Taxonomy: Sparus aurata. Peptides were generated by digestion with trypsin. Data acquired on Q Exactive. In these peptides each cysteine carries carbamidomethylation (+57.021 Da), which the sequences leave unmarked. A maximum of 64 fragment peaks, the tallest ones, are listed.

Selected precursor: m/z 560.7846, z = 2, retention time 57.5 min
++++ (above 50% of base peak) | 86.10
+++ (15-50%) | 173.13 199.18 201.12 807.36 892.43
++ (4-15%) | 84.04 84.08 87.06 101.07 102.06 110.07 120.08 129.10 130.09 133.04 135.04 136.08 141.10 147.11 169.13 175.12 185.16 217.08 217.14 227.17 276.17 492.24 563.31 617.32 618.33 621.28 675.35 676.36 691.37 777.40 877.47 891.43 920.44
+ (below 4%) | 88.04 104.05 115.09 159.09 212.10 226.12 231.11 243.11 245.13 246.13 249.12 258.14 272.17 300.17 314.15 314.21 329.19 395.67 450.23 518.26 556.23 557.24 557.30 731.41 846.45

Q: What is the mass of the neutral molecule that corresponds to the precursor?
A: The expression (m/z − 1.00728) × 2 evaluates to 1119.555 Da.

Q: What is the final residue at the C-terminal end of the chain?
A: R, that is, arginine.

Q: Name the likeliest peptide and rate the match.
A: TVIWESETR, probability 99%

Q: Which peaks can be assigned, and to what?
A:
L/I immonium: 86.10
a_2: 173.13
b_2: 201.12
y_6: 807.36
y_7: 920.44
y_5: 621.28
y_4: 492.24
y_1: 175.12
E-H2O immonium: 84.04
E immonium: 102.06
y_2: 276.17
internal-ES: 217.08
W immonium: 159.09
internal-IW-CO: 272.17
b_3: 314.21
y_6-NH3²⁺: 395.67
internal-IW: 300.17
Apparently also in the isolation window: LMSVQLSTSR, 2+, precursor 561.30. Ions: b_2 245.13, y_4 450.23, y_5 563.31, y_6 691.37, y_8 877.47